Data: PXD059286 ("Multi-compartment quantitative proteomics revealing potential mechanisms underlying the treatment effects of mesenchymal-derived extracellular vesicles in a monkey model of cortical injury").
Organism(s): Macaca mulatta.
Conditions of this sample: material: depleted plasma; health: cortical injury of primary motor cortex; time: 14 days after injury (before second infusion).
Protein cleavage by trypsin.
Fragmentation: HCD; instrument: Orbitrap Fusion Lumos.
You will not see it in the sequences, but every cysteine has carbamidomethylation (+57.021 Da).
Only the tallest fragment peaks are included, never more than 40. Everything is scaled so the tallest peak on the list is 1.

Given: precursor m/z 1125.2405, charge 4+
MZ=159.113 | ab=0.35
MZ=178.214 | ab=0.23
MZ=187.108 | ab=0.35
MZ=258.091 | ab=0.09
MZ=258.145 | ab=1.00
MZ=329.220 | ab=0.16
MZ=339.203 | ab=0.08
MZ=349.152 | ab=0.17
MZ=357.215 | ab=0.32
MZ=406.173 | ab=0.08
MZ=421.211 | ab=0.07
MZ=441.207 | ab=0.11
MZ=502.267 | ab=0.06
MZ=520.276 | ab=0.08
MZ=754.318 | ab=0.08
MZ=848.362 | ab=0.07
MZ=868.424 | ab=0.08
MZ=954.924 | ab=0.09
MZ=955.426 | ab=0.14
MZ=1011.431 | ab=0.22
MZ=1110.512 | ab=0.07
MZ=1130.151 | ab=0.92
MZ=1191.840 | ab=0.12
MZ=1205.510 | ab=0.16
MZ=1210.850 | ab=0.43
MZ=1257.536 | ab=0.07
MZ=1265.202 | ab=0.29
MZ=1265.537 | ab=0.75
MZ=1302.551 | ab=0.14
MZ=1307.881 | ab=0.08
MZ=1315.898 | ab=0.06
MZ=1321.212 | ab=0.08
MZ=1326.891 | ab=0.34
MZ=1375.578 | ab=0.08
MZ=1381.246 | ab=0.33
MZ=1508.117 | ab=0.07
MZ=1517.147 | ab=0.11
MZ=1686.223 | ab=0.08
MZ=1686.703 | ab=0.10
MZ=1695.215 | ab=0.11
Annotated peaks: 441.207 y7^2 | 954.924 y16^2 | 1257.536 y21^2 | 1011.431 y26^3 | 1130.151 y29^3 | 1191.840 y31^3 | 1210.850 y32^3 | 1265.202 y33^3 | 1307.881 y34^3 | 1326.891 y35^3 | 1381.246 y36^3 | 187.108 b2 | 258.145 b3 | 357.215 b4 | 520.276 b5 | 868.424 b8 | 1110.512 b11 | 1508.117 y26-17^2 | 1686.223 y29-17^2 | 339.203 b4-18 | 502.267 b5-18 | 159.113 a2 | 329.220 a4 | 258.091 int. PC | 349.152 int. YGQ | 406.173 int. GQYG | 955.426 y16^2+i | 1265.537 y33^3+i
Ranking:
  SVAVYGQYGGQPCVGNAFETQSCEPTRGCPTEEGCGERFR 90%
Theoretical neutral mass: 4496.9267 Da | Share of listed intensity explained: 84% | Order taken from the database: S1-V2, G10-Q11, P12-V14, G15-E19, T20-E24, P25-E33, G34-R40